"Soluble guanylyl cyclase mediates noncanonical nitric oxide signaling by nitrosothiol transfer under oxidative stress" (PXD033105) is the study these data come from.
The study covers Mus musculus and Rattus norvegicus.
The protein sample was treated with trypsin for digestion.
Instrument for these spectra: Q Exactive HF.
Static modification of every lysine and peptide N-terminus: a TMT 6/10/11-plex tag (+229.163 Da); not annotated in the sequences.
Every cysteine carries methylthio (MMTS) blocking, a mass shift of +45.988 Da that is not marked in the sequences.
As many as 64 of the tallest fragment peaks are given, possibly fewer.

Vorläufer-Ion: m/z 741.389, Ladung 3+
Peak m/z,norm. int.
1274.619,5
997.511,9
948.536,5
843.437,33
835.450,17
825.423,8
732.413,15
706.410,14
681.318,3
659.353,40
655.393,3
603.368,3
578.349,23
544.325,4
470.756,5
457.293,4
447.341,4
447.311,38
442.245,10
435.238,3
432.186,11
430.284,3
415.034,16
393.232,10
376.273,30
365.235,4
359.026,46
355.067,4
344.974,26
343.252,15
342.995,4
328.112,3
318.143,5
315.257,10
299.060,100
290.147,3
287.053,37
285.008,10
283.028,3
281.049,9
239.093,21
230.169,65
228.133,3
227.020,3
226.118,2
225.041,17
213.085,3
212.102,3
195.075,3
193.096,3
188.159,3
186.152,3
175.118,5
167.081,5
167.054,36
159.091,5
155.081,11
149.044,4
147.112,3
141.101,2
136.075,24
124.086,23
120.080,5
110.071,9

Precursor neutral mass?
2221.145 Da [(m/z − 1.00728) × 3].

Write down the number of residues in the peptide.
Its length is 16 residues.

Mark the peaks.
376.273 y1 +K, 447.311 y2 +A, 578.349 y3 +M, 706.410 y4 +Q, 835.450 y5 +E, 948.536 y6 +I, 343.252 b1 +I, 430.284 b2 +S, 544.325 b3 +N, 659.353 b4 +D, 843.437 b6 +PS, 997.511 b8 +PG, 1274.619 b10 +YN, 825.423 b6-H2O, 315.257 a1, 318.143 internal PGY, 432.186 internal PGYN, 136.075 immonium Y, 230.169 tag ion

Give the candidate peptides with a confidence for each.
1. ISNDPSPGYNIEQMAK [very strong, 99%]

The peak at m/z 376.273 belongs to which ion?
The peak at m/z 376.273 belongs to y1, i.e. the last residue (K), charge 1+.

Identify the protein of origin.
tRNA N6-adenosine threonylcarbamoyltransferase (Osgep, Q8BWU5, Mus musculus), residues 170 to 185; number of other genes with the same peptide: 1.

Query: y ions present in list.
y1, y2, y3, y4, y5 and y6.

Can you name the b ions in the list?
b1, b2, b3, b4, b6, b8 and b10.